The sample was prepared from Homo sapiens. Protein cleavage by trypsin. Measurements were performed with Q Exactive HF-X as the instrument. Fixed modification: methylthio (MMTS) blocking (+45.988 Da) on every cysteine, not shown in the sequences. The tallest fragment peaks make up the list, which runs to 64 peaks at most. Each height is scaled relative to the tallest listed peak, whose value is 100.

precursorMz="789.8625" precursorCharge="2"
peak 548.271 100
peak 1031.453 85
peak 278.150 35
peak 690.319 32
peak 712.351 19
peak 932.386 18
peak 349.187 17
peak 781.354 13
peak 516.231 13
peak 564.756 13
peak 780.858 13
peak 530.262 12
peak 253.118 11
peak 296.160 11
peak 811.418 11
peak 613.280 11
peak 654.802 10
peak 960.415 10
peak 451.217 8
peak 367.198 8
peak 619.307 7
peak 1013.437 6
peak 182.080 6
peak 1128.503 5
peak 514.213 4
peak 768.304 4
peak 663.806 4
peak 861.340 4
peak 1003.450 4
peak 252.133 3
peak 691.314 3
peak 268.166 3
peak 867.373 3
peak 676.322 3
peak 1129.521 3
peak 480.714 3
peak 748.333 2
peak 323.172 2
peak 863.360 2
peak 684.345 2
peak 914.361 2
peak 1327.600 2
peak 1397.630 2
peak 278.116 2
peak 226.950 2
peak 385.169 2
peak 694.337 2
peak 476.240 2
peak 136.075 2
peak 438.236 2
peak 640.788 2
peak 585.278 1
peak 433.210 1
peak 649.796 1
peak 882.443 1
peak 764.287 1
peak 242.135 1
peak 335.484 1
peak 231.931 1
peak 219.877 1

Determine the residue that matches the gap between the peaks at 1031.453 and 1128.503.
The distance between the peaks is 97.050, which fits the residue mass of proline (P), 97.053.

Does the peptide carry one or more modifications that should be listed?
No, there is none to report.

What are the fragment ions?
y(5) at 548.271 | b(10) at 1031.453 | internal PPT-H2O at 278.150 | b(7) at 712.351 | precursor-NH3++ at 781.354 | precursor-H2O++ at 780.858 | y(5)-H2O at 530.262 | y(2) at 253.118 | internal PPT at 296.160 | b(8) at 811.418 | b(6) at 613.280 | b(9) at 960.415 | y(4) at 451.217 | internal APPT at 367.198 | y(6) at 619.307 | b(10)-H2O at 1013.437 | y(1) at 182.080 | b(11) at 1128.503 | internal PADTE at 514.213 | y(7) at 768.304 | a(10) at 1003.450 | b(3) at 268.166 | y(8) at 867.373 | b(14) at 1397.630 | internal PADT at 385.169 | b(7)-H2O at 694.337 | Imm-Y at 136.075 | y(4)-H2O at 433.210

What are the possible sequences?
VPADTEVVCAPPTAY (99%)

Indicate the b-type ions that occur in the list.
b3, b6, b7, b8, b9, b10, b11 and b14.

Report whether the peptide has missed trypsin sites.
There are none.

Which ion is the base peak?
m/z 548.271 represents y(5), namely the last 5 residues (PPTAY), charge 1+.